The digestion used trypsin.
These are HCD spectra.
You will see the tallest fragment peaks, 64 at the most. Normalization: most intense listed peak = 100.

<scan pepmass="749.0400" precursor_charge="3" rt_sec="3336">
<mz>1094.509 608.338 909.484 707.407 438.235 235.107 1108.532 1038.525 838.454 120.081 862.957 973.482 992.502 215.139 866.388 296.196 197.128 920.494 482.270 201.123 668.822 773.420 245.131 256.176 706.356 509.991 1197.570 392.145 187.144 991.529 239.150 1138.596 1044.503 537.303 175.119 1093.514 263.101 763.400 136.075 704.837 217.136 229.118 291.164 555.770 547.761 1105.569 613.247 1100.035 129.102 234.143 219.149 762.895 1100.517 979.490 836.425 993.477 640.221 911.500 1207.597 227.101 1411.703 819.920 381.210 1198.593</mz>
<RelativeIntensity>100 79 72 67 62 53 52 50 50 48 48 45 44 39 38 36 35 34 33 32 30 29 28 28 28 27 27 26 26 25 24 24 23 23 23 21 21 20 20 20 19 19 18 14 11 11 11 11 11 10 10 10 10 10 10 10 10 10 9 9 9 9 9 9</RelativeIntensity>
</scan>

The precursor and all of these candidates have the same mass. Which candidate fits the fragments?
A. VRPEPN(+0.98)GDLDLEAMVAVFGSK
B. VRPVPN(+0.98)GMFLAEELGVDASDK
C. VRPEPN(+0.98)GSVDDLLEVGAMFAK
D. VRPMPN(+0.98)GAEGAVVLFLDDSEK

Answer: A, VRPEPN(+0.98)GDLDLEAMVAVFGSK. In terms of matched b and y ions, the counts are 17 for A, 2 for B, 2 for C and 2 for D.

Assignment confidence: 99%
Marked peaks:
120.081 → b2-NH3++
129.102 → y1-H2O
201.123 → int DL-CO
227.101 → int PE
229.118 → int DL
234.143 → y2
239.150 → b2-NH3
256.176 → b2
291.164 → y3
438.235 → y4
482.270 → b4
537.303 → y5
547.761 → b10++
608.338 → y6
613.247 → int PN(+0.98)GDLD
668.822 → b12++
707.407 → y7
838.454 → y8
866.388 → b8
909.484 → y9
979.490 → b9
1038.525 → y10
1094.509 → b10
1207.597 → b11